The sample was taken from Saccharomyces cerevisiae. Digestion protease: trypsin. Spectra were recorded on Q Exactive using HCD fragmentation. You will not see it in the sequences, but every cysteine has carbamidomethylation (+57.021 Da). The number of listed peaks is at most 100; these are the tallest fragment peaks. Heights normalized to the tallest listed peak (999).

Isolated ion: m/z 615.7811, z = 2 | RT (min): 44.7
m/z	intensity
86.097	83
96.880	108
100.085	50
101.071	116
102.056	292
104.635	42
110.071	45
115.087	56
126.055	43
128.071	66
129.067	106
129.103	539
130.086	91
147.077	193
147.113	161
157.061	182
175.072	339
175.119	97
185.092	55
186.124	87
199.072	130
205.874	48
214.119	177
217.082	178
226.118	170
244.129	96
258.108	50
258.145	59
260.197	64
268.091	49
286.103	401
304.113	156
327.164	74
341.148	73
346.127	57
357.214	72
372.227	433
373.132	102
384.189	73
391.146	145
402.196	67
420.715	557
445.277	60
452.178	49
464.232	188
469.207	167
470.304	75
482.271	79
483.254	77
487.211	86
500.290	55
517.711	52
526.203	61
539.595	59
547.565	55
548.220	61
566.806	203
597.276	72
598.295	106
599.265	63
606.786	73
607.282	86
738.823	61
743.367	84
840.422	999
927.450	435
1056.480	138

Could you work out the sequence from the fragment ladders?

In neutral form, the 2+ precursor at m/z 615.7811 has a mass of 1229.548 Da.

y series (read from the C-terminus; start 19.018, water plus a proton):
y1 147.113: +128.095 = K
y3 372.227: +225.114 = tentatively P + Q, order unknown
y4 500.290: +128.063 = Q
y6 743.367: +243.077 = tentatively D + Q, or E + N, order unknown
y7 840.422: +97.055 = P
y8 927.450: +87.028 = S
y9 1056.480: +129.030 = E
From the end of the y ladder to the whole peptide (MH+): 174.07 = possibly S + S

b ladder, read from the N-terminal end, beginning with a proton (1.007):
b2 175.072: +174.065 = possibly S + S
b3 304.113: +129.041 = E
b4 391.146: +87.033 = S

That gives <174.065>ESP<243.077>Q<225.114>K; these steps do not settle the rest.

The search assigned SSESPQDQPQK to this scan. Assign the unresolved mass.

The gap of 174.065 is SS, calculated 174.064.
The gap of 243.077 is QD, calculated 243.086.
The gap of 225.114 is PQ, calculated 225.111.
The whole peptide comes to 1229.552 Da, against 1229.548 measured.

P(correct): 90%
Interpreted peaks: 101.07 is imm Q, 102.06 is imm E, 129.10 is y1-H2O+, 130.09 is y1-NH3+, 147.08 is a2+, 147.11 is y1+, 157.06 is b2-H2O+, 175.07 is b2+, 185.09 is int(SP), 199.07 is int(SE-H2O), 217.08 is int(SE), 226.12 is int(PQ), 258.15 is y2-NH3+, 286.10 is b3-H2O+, 304.11 is b3+, 341.15 is int(PQD), 372.23 is y3+, 373.13 is b4-H2O+, 391.15 is b4+, 420.72 is y7++, 464.23 is y8++, 469.21 is int(PQDQ), 482.27 is y4-H2O+, 483.25 is y4-NH3+, 500.29 is y4+, 606.79 is precursor-H2O++, 607.28 is precursor-H2O++ isotope, 743.37 is y6+, 840.42 is y7+, 927.45 is y8+, 1056.48 is y9+